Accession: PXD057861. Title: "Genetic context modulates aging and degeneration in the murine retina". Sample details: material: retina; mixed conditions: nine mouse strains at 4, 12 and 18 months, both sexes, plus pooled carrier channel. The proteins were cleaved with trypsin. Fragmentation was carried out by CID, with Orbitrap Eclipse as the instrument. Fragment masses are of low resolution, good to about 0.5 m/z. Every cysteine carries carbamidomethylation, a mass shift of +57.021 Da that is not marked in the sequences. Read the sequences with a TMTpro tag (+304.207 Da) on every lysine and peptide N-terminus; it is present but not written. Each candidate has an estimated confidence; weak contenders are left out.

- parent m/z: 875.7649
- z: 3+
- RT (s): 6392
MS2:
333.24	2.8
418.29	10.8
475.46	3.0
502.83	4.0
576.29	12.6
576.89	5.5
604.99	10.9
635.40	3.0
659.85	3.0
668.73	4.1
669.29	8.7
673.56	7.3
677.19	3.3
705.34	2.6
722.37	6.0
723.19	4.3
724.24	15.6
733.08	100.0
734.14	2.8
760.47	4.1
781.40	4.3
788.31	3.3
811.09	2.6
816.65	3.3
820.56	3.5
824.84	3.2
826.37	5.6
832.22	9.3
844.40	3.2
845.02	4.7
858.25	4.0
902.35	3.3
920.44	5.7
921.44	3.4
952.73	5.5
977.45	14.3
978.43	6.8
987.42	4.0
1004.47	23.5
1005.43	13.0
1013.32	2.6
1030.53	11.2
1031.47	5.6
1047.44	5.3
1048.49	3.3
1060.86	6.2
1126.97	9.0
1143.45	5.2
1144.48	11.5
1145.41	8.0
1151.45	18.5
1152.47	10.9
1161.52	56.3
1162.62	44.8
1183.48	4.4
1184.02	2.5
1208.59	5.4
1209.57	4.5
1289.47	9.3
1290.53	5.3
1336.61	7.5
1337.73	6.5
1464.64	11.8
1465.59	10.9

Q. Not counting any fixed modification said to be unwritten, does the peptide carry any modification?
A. Modifications to report: none.

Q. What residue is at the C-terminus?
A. L/I, leucine or isoleucine.

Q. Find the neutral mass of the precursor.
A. (m/z − 1.00728) × 3 = 2624.273 Da.

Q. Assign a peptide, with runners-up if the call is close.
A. LGPTSDEFGQQPSGPTSFNNQI
Certainty: 0.99

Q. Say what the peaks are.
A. b1 at 418.29, b8^2 at 576.29, b9^2 at 604.99, y5 at 635.40, b10^2 at 669.29, y6-NH3 at 705.34, y6 at 722.37, b11-H2O^2 or b11-NH3^2 at 724.24, b11^2 at 733.08, b5 at 760.47, b12^2 at 781.40, b13^2 at 824.84, b14-H2O^2 at 844.40, y8 at 920.44, y8 isotope at 921.44, y9 at 977.45, y9 isotope at 978.43, b7 at 1004.47, b7 isotope at 1005.43, y10-NH3 at 1047.44, y10-NH3 isotope at 1048.49, b19^2 at 1126.97, y11-H2O at 1143.45, y11-NH3 at 1144.48, y11-NH3 isotope at 1145.41, b8 at 1151.45, b8 isotope at 1152.47, y11 at 1161.52, y11 isotope at 1162.62, b20^2 at 1183.48, b9 at 1208.59, b9 isotope at 1209.57, y12 at 1289.47, y12 isotope at 1290.53, b10 at 1336.61, b10 isotope at 1337.73, b11 at 1464.64, b11 isotope at 1465.59

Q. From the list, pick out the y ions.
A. y5, y6, y8, y9, y11 and y12.

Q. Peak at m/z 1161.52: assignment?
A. The signal at m/z 1161.52 corresponds to y11, namely the last 11 residues (PSGPTSFNNQI), charge 1+.

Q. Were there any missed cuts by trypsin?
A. No.

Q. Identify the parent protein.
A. Synaptoporin (Synpr, Q8BGN8), residues 244 to 265.